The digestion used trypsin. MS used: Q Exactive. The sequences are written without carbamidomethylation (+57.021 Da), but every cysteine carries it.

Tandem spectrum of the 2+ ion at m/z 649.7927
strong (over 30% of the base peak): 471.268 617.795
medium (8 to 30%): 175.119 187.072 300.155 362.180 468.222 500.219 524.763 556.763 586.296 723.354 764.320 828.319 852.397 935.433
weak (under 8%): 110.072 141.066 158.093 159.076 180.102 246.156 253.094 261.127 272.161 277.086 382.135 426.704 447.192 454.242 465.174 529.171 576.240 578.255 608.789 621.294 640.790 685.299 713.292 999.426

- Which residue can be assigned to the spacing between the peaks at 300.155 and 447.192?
  The spacing of 147.037 matches methionine (M) with oxidation, whose residue mass is 147.035.

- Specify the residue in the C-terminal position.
  Arginine, symbol R.

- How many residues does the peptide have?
  It has 11 residues.

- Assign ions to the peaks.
  175.119 (y1) | 246.156 (y2) | 471.268 (y4) | 586.296 (y5) | 723.354 (y6) | 362.180 (y6^2) | 852.397 (y7) | 426.704 (y7^2) | 999.426 (y8) | 500.219 (y8^2) | 556.763 (y9^2) | 187.072 (b2) | 300.155 (b3) | 447.192 (b4) | 576.240 (b5) | 713.292 (b6) | 828.319 (b7) | 158.093 (y1-17) | 454.242 (y4-17) | 935.433 (y8-64) | 468.222 (y8-64^2) | 524.763 (y9-64^2) | 764.320 (b7-64) | 159.076 (a2) | 272.161 (a3) | 685.299 (a6) | 617.795 (precursor-64^2) | 640.790 (precursor-18^2) | 253.094 (HD internal) | 261.127 (IM[+15.9949] internal) | 277.086 (M[+15.9949]E internal) | 382.135 (EHD internal) | 529.171 (M[+15.9949]EHD internal) | 110.072 (immonium H)

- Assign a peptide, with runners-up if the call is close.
  1. GEIM[+15.9949]EHDPQAR, 99%